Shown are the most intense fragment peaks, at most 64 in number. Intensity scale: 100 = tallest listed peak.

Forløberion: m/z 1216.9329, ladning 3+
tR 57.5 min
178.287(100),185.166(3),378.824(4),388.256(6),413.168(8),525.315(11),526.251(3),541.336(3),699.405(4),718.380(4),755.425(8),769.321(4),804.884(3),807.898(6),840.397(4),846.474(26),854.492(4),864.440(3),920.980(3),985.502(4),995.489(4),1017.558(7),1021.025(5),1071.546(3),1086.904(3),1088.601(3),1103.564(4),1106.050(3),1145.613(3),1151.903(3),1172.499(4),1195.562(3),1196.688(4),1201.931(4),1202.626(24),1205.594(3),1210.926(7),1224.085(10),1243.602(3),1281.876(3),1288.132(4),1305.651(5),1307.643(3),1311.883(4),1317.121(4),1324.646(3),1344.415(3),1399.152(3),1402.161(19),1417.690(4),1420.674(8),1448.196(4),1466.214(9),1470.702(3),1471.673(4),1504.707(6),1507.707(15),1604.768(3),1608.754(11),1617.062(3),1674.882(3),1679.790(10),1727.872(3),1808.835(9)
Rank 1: KLAEVTGFPC(cam)VPAEDLIEATSDC(cam)GAYVMVHGALK (99%)
Modifications: carbamidomethylation on C10 and carbamidomethylation on C23 | Error: +2.6 ppm | Bond coverage: 20 of 33 | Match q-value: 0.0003 | From protein: Aspartate ammonia-lyase (aspA, Q8XDS0) | Residues: 252-285 | Precursor neutral mass: 3647.777 Da
Fragment annotation:
178.287(100) ?,185.166(3) ?,378.824(4) ?,388.256(6) y4,413.168(8) internal PAED,525.315(11) y5,526.251(3) internal PAEDL,541.336(3) b5,699.405(4) b7,718.380(4) ?,755.425(8) y7,769.321(4) ?,804.884(3) y15^2,807.898(6) b15^2,840.397(4) y16^2,846.474(26) b8,854.492(4) y8,864.440(3) b16^2,920.980(3) b17^2,985.502(4) b18^2,995.489(4) ?,1017.558(7) y9,1021.025(5) b19^2,1071.546(3) b20^2,1086.904(3) ?,1088.601(3) y10,1103.564(4) b10,1106.050(3) b21-18^2,1145.613(3) y11,1151.903(3) ?,1172.499(4) ?,1195.562(3) ?,1196.688(4) ?,1201.931(4) ?,1202.626(24) b11,1205.594(3) ?,1210.926(7) precursor-18^3,1224.085(10) y23^2,1243.602(3) ?,1281.876(3) ?,1288.132(4) ?,1305.651(5) y12,1307.643(3) ?,1311.883(4) ?,1317.121(4) ?,1324.646(3) ?,1344.415(3) ?,1399.152(3) ?,1402.161(19) y26^2,1417.690(4) ?,1420.674(8) y13,1448.196(4) ?,1466.214(9) ?,1470.702(3) ?,1471.673(4) ?,1504.707(6) ?,1507.707(15) y14,1604.768(3) ?,1608.754(11) y15,1617.062(3) ?,1674.882(3) ?,1679.790(10) y16,1727.872(3) b16,1808.835(9) y17

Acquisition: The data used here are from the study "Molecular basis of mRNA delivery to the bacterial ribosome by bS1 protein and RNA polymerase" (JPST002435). Origin (species): Escherichia coli. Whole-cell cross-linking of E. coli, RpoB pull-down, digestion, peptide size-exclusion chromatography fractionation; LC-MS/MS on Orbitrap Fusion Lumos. Digestion: trypsin. The peptide ions were fragmented by HCD; the mass spectrometer was Orbitrap Fusion Lumos.